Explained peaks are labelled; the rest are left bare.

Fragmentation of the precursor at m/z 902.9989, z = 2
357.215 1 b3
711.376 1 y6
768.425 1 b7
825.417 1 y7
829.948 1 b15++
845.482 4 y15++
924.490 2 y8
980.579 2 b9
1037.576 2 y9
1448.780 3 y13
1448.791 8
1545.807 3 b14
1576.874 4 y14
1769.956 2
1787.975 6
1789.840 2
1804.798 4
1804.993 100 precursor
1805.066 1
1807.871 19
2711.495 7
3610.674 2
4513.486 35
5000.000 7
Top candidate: DIKPSNILVNHQGEIK, 0.90
Modifications: none; Elemental formula: C79H133N23O25; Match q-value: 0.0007; Precursor neutral mass: 1803.983 Da; Residues whose order the peaks leave open: P4-I7, H11-E14

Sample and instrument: The sample was prepared from Adineta vaga. Experimental condition: material: whole animal soluble protein extract. Protease for the digest: trypsin. MS/MS acquired on timsTOF Pro.